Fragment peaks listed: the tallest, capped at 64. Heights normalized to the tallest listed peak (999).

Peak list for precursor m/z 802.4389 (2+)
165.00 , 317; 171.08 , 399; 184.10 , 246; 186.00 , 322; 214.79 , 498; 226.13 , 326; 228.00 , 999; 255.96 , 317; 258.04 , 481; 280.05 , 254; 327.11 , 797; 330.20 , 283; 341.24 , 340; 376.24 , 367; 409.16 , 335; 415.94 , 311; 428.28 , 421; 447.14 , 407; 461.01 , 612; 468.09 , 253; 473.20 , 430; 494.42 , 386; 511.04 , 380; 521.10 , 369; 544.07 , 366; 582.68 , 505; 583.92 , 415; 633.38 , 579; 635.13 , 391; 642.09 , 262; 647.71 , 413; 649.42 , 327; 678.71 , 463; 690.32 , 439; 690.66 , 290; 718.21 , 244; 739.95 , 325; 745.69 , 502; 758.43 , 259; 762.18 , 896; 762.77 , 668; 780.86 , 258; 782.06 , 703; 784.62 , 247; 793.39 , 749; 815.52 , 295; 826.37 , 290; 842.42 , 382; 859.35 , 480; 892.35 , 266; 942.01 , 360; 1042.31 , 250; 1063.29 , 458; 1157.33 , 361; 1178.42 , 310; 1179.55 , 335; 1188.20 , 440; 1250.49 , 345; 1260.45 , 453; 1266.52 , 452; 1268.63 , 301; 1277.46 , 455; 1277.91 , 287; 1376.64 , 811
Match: INVVDGFTVDAPKTK (0.99)
Formula: C72H118N18O23 | Precursor mass error: +1.0 ppm | Matched intensity: 24% | Cleavages seen: 7 of 14 | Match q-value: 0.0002 | Protein: Large ribosomal subunit protein uL4 (rplD, Q0K620) | Protein positions: 123-137 | Observed mass: 1602.863 Da | Residues the ladder does not order: I1-N2, D5-F7, V9-A11, K13-K15
Labelled peaks:
b2	228.00
b3	327.11
y3	376.24
b4-17	409.16
y4	473.20
y7	758.43
prec-18^2	793.39
y8	859.35
b10-18	1042.31
y11	1178.42
y12	1277.46
y13	1376.64

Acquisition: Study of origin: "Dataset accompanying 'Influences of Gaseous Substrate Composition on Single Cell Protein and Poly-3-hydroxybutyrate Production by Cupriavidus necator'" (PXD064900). Material from Cupriavidus necator H16 was analysed. Sample details: strain: H16 (ATCC 17699); material: cell pellet; medium: defined minimal medium DSM 55 modified. The protease here was trypsin. The instrument in this experiment was Orbitrap Fusion Lumos. Fragments were measured at unit resolution, so match them within 0.5 m/z.